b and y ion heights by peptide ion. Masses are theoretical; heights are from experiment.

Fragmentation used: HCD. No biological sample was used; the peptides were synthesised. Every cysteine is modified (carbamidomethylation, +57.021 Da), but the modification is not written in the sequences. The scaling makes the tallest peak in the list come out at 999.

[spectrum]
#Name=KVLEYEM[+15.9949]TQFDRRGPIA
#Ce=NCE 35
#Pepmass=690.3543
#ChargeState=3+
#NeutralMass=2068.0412
#m/e | Height | Ion
228.171 | 299 | b2
300.192 | 63 | y3
335.211 | 592 | y6++
341.255 | 88 | b3
357.213 | 59 | y4
513.314 | 127 | y5
530.288 | 250 | y9++
580.812 | 178 | y10++
654.330 | 97 | y11++
669.415 | 900 | y6
718.851 | 67 | y12++
762.403 | 71 | b6
800.383 | 371 | y13++
864.904 | 339 | y14++
921.446 | 999 | y15++
970.980 | 476 | y16++

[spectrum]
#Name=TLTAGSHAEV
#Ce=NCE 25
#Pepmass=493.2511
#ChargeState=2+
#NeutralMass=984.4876
#m/e | Height | Ion
118.086 | 23 | y1
215.139 | 415 | b2
247.129 | 9 | y2
316.187 | 75 | b3
318.166 | 6 | y3
335.661 | 6 | y7++
386.185 | 73 | y8++
387.224 | 9 | b4
434.712 | 22 | b9++
442.727 | 16 | y9++
444.245 | 3 | b5
455.225 | 29 | y4
542.257 | 21 | y5
599.278 | 177 | y6
668.336 | 3 | b7
670.315 | 212 | y7
739.373 | 9 | b8
771.363 | 999 | y8
868.416 | 37 | b9
884.447 | 16 | y9

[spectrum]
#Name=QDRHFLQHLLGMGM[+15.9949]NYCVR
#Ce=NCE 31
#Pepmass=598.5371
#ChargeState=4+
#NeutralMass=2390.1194
#m/e | Height | Ion
175.119 | 314 | y1
274.187 | 292 | y2
299.144 | 53 | y4++
354.846 | 33 | b8+++
392.540 | 38 | b9+++
399.206 | 31 | b6++
430.235 | 32 | b10+++
434.218 | 999 | y3
449.242 | 156 | b11+++
463.236 | 119 | b7++
511.930 | 193 | b13+++
531.765 | 929 | b8++
537.253 | 98 | b4
588.307 | 542 | b9++
597.281 | 499 | y4
644.849 | 312 | b10++
673.360 | 737 | b11++
684.321 | 52 | b5
711.324 | 672 | y5
738.880 | 148 | b12++
767.391 | 734 | b13++
797.405 | 185 | b6
840.909 | 314 | b14++
897.930 | 121 | b15++
915.381 | 41 | y7
925.464 | 250 | b7

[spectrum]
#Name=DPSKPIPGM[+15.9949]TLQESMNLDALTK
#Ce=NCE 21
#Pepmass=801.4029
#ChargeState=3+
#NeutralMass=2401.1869
#m/e | Height | Ion
147.113 | 149 | y1
248.160 | 354 | y2
300.119 | 85 | b3
361.245 | 97 | y3
428.214 | 210 | b4
432.282 | 182 | y4
520.758 | 530 | b10++
547.309 | 165 | y5
577.300 | 458 | b11++
625.308 | 271 | y11++
638.351 | 999 | b6
641.329 | 463 | b12++
660.393 | 120 | y6
681.850 | 105 | y12++
705.850 | 690 | b13++
732.374 | 173 | y13++
749.366 | 316 | b14++
774.436 | 513 | y7
805.892 | 147 | y14++
814.887 | 142 | b15++
871.908 | 136 | b16++
882.929 | 822 | y16++
905.476 | 451 | y8
939.460 | 207 | b9
939.471 | 207 | y17++
987.997 | 180 | y18++
992.508 | 872 | y9
1021.482 | 246 | b19++
1040.508 | 327 | b10
1078.024 | 193 | b20++
1121.551 | 805 | y10
1153.592 | 274 | b11
1249.609 | 985 | y11

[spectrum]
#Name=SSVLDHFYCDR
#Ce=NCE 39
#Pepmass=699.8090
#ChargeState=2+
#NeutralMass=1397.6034
#m/e | Height | Ion
175.071 | 333 | b2
175.119 | 999 | y1
274.140 | 136 | b3
290.146 | 91 | y2
387.224 | 39 | b4
449.187 | 292 | y6++
450.177 | 192 | y3
502.251 | 25 | b5
506.701 | 59 | y7++
612.777 | 15 | y9++
613.240 | 729 | y4
639.310 | 67 | b6
656.293 | 15 | y10++
760.308 | 932 | y5
897.367 | 832 | y6
1012.394 | 385 | y7
1125.478 | 206 | y8
1224.547 | 38 | y9

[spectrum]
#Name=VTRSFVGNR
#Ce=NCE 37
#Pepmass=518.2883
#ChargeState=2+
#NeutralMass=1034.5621
#m/e | Height | Ion
175.119 | 999 | y1
201.123 | 224 | b2
346.183 | 275 | y3
357.224 | 206 | b3
418.230 | 182 | y7++
444.257 | 70 | b4
445.252 | 249 | y4
468.754 | 136 | y8++
591.325 | 209 | b5
592.320 | 316 | y5
679.352 | 771 | y6
690.393 | 243 | b6
747.415 | 246 | b7
861.458 | 304 | b8

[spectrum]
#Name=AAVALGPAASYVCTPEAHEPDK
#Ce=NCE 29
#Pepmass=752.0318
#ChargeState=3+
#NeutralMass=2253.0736
#m/e | Height | Ion
143.081 | 176 | b2
147.113 | 228 | y1
242.150 | 999 | b3
313.187 | 739 | b4
359.193 | 470 | y3
426.271 | 235 | b5
461.717 | 59 | y8++
483.293 | 166 | b6
488.235 | 52 | y4
592.256 | 56 | y10++
625.294 | 131 | y5
696.331 | 200 | y6
766.838 | 153 | y13++
802.357 | 198 | y14++
825.374 | 66 | y7
837.875 | 87 | y15++
886.401 | 747 | y16++
914.912 | 866 | y17++
922.427 | 486 | y8
971.454 | 359 | y18++
1006.973 | 128 | y19++
1023.474 | 235 | y9
1183.505 | 390 | y10
1282.573 | 238 | y11
1445.637 | 149 | y12
1532.669 | 139 | y13

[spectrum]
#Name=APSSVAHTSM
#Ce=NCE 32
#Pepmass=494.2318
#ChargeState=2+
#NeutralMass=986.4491
#m/e | Height | Ion
150.058 | 153 | y1
169.097 | 715 | b2
237.090 | 271 | y2
256.129 | 116 | b3
325.666 | 47 | b7++
338.138 | 84 | y3
376.190 | 44 | b8++
442.230 | 58 | b5
458.713 | 978 | y9++
475.197 | 361 | y4
546.234 | 279 | y5
645.302 | 154 | y6
650.326 | 53 | b7
732.334 | 388 | y7
819.367 | 999 | y8
916.419 | 127 | y9

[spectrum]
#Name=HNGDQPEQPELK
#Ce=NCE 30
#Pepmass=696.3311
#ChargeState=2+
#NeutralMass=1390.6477
#m/e | Height | Ion
147.113 | 301 | y1
252.109 | 869 | b2
260.197 | 470 | y2
309.131 | 21 | b3
389.239 | 35 | y3
389.659 | 45 | b7++
424.158 | 371 | b4
453.689 | 37 | b8++
486.292 | 999 | y4
552.216 | 705 | b5
566.736 | 33 | b10++
614.351 | 145 | y5
627.802 | 34 | y11++
778.311 | 307 | b7
840.446 | 692 | y7
906.370 | 964 | b8
968.505 | 143 | y8
1083.532 | 33 | y9
1132.465 | 419 | b10
1140.553 | 567 | y10
1245.549 | 163 | b11
1254.596 | 495 | y11

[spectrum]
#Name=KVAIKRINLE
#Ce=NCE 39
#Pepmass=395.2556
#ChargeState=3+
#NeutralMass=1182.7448
#m/e | Height | Ion
148.060 | 999 | y1
228.171 | 97 | b2
261.145 | 138 | y2
299.208 | 178 | b3
405.290 | 21 | b7++
412.292 | 18 | b4
443.279 | 25 | y7++
462.311 | 117 | b8++
478.798 | 42 | y8++
644.373 | 94 | y5
772.468 | 236 | y6
885.552 | 117 | y7
923.615 | 48 | b8
956.589 | 47 | y8

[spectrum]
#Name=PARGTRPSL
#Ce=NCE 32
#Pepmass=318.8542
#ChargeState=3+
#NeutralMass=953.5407
#m/e | Height | Ion
132.102 | 101 | y1
169.097 | 45 | b2
219.134 | 60 | y2
316.187 | 107 | y3
320.188 | 130 | b6++
368.714 | 43 | b7++
393.733 | 66 | y7++
412.230 | 108 | b8++
429.251 | 999 | y8++
472.288 | 35 | y4
483.267 | 22 | b5
573.336 | 39 | y5
630.357 | 293 | y6

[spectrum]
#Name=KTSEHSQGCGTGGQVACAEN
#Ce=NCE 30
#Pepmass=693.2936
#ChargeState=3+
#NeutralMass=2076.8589
#m/e | Height | Ion
133.061 | 642 | y1
230.150 | 11 | b2
262.103 | 122 | y2
317.182 | 12 | b3
333.140 | 78 | y3
446.225 | 11 | b4
493.171 | 72 | y4
508.217 | 17 | b9++
536.727 | 15 | b10++
564.208 | 42 | y5
583.283 | 64 | b5
587.251 | 74 | b11++
615.762 | 61 | b12++
644.273 | 113 | b13++
663.277 | 13 | y6
670.315 | 26 | b6
708.302 | 999 | b14++
757.836 | 458 | b15++
793.355 | 388 | b16++
798.374 | 47 | b7
855.396 | 23 | b8
873.370 | 134 | b17++
908.889 | 93 | b18++
973.410 | 91 | b19++
1015.426 | 35 | b9
1072.448 | 23 | b10
1173.495 | 29 | b11
1230.517 | 12 | b12
1287.538 | 31 | b13
1415.597 | 45 | b14
1514.665 | 34 | b15
1585.702 | 23 | b16